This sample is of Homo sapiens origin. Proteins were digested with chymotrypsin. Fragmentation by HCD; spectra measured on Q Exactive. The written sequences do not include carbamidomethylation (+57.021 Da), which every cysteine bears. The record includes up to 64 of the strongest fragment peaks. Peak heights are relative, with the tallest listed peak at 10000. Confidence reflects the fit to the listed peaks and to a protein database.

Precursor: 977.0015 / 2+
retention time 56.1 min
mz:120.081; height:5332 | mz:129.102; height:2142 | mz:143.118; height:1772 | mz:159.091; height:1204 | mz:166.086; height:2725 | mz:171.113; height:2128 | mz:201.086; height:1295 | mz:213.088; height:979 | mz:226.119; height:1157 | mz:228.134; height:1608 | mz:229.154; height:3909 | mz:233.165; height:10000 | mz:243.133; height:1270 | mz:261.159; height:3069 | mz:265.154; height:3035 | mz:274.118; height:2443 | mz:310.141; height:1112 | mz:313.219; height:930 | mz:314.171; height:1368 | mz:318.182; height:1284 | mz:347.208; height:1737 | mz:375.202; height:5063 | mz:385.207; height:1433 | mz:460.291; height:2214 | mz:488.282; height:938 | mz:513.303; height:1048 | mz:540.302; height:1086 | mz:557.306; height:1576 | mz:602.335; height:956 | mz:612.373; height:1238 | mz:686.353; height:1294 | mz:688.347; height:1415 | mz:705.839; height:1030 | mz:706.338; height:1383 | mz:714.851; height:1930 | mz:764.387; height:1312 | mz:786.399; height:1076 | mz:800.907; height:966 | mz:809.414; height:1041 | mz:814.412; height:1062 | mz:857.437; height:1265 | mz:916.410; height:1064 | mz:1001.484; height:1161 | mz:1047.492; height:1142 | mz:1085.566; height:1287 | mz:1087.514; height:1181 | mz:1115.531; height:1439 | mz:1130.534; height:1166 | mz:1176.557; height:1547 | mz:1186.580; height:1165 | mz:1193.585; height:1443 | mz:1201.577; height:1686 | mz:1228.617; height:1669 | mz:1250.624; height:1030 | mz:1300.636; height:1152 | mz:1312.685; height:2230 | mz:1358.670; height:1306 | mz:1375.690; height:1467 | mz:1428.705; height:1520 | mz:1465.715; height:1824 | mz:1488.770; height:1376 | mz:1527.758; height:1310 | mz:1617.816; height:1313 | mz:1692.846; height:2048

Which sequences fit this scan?
FIGGLNTETNEKALEAVF (99%)

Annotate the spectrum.
233.165 = a2 | 120.081 = Imm-F | 375.202 = b4 | 261.159 = b2 | 265.154 = y2 | 166.086 = y1 | 460.291 = a5 | 171.113 = internal IG | 1692.846 = y16 | 1465.715 = y13 | 143.118 = internal IG-CO | 347.208 = a4 | 228.134 = internal LN | 1176.557 = b11 | 1375.690 = b13 | 385.207 = internal ALEA | 688.347 = b13++ | 1488.770 = b14 | 314.171 = internal ALE | 1617.816 = b15 | 1358.670 = b13-NH3 | 201.086 = internal EA | 686.353 = b7-NH3 | 318.182 = b3 | 243.133 = internal LE | 814.412 = b8-H2O | 809.414 = b15++ | 1250.624 = y11 | 800.907 = b15-NH3++ | 602.335 = b6 | 488.282 = b5

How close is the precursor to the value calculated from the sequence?
The computed m/z is 977.0018; the error is therefore -0.3 ppm.

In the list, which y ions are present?
y1, y2, y11, y13 and y16.

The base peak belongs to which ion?
Ion: a2. m/z: 233.165. Corresponds to the first 2 residues (FI), charge 1+, minus CO.

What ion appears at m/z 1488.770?
mz=1488.770; ion=b14; description=the first 14 residues (FIGGLNTETNEKAL), charge 1+